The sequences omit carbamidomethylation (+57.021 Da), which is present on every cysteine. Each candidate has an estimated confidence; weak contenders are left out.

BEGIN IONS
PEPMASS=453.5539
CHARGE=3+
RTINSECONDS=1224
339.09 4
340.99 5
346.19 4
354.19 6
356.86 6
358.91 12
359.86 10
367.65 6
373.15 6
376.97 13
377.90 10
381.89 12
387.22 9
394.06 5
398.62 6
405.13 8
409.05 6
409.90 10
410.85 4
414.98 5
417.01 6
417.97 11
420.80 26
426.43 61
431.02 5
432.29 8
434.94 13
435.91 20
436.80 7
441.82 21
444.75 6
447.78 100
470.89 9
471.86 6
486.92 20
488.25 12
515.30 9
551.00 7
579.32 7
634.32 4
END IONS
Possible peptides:
1) EEKHQKQM(+15.99)ER (prob. 95%)
Modifications: oxidation on M8 | Chemical formula: C54H91N19O20S | Matched intensity: 30% | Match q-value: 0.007 | Source protein: Moesin (MSN, A0ABM5EVX4) | Precursor neutral mass: 1357.640 Da | Residues whose order the peaks leave open: E1-K3, H4-Q5, Q7-R10
Labelled peaks: 447.78 (parent-H2O+++), 486.92 (y7++), 381.89 (b6-H2O++), 387.22 (b3+), 579.32 (y4+), 354.19 (y5++)

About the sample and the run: Taxon: Pogona vitticeps. Proteins were cut into peptides with trypsin. Instrument for these spectra: Orbitrap Fusion Lumos. Fragments were measured at unit resolution, so match them within 0.5 m/z.